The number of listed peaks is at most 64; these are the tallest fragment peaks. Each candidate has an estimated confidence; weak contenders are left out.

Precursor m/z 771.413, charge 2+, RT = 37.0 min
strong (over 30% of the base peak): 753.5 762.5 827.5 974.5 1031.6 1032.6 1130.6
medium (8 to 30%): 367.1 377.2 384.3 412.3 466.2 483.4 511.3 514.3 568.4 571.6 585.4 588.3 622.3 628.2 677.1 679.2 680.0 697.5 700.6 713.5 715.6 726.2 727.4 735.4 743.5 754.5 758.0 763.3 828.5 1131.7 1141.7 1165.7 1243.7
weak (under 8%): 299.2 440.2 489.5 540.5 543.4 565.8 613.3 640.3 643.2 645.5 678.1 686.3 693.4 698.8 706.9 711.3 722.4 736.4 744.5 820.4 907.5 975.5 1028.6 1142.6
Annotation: 377.2: y3, 514.3: y4, 585.4: y5, 713.5: y7, 827.5: y9, 974.5: y10, 1031.6: y11, 1130.6: y12, 565.8: y12++, 1243.7: y13, 622.3: y13++, 700.6: y15++, 299.2: b4, 412.3: b5, 511.3: b6, 568.4: b7, 1028.6: b13, 1165.7: b14, 753.5: y8-NH3, 697.5: b8-H2O, 384.3: a5, 483.4: a6, 540.5: a7, 762.5: p-H2O++, 828.5: y9 M+1, 975.5: y10 M+1, 1032.6: y11 M+1, 1131.7: y12 M+1
Top candidate: AAGVLVGFGGGAAHTTR [99%]
PTMs: none; Molecular formula: C67H108N22O20; Monoisotopic mass: 1540.8110 Da; Matched intensity: 64%; Cleavages seen: 10 of 16; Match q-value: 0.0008

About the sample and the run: Organism: Cutibacterium granulosum DSM 20700. Protein cleavage by trypsin. MS instrument: Orbitrap Fusion Lumos | fragmentation: CID. Low-resolution MS/MS; allow 0.5 m/z on fragment masses.